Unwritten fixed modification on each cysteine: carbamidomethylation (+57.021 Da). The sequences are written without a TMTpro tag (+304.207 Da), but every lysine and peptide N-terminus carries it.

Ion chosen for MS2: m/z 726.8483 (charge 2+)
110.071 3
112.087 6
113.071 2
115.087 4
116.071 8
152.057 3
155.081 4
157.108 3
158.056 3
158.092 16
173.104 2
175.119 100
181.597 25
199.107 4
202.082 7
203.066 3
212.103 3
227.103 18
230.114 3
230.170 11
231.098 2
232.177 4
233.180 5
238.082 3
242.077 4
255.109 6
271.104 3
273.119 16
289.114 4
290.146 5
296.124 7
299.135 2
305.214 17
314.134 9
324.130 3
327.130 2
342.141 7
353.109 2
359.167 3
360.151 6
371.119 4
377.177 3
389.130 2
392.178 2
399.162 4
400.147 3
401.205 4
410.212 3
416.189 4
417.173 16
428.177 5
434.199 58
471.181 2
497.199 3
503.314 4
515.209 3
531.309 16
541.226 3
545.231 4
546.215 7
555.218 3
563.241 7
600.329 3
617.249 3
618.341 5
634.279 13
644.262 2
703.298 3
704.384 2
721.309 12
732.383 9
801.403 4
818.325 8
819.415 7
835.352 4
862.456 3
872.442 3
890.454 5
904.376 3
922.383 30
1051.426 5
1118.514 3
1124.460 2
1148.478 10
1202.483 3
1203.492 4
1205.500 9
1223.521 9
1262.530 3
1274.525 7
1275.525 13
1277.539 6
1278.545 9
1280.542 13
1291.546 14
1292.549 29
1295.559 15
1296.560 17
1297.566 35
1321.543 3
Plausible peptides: {"PESNSAEGSDR": 0.99}
Modified residues: only the fixed ones
Molecular formula: C51[13C]7H94N16[15N]2O25
Calculated mass: 1451.6813 Da
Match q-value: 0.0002
Measured neutral mass: 1451.682 Da
Ion assignments: 175.119 -> y1, 434.199 -> y4, 922.383 -> y9, 305.214 -> tag ion, 531.309 -> b2, 158.092 -> y1-NH3, 273.119 -> y2-NH3, 417.173 -> y4-NH3, 634.279 -> y6, 721.309 -> y7, 732.383 -> b4, 818.325 -> y8-NH3, 563.241 -> y5, 202.082 -> internal SN, 546.215 -> y5-NH3, 819.415 -> b5, 360.151 -> y3-NH3, 112.087 -> Imm-R-NH3, 290.146 -> y2, 1051.426 -> y10, 890.454 -> b6, 618.341 -> b3, 416.189 -> y4-H2O, 289.114 -> internal SNS, 801.403 -> b5-H2O, 545.231 -> y5-H2O, 503.314 -> a2, 835.352 -> y8, 203.066 -> internal SD, 862.456 -> a6, 904.376 -> y9-H2O, 359.167 -> y3-H2O, 600.329 -> b3-H2O, 157.108 -> y1-H2O, 703.298 -> y7-H2O, 377.177 -> y3, 872.442 -> b6-H2O, 271.104 -> internal SNS-H2O, 617.249 -> y6-NH3, 389.130 -> internal EGSD, 704.384 -> a4

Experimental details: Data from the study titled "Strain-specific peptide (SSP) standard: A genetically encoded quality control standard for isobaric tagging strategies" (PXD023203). Sample: Mus musculus. Experimental condition: material: liver; mixed channels: liver from 8 mouse strains (129S1/SvImJ, A/J, C57BL/6J, CAST/EiJ, NOD/ShiLtJ, NZO/HlLtJ, PWK/PhJ, WSB/EiJ). Digestion enzyme: trypsin. Run on Orbitrap Eclipse, fragmented with HCD.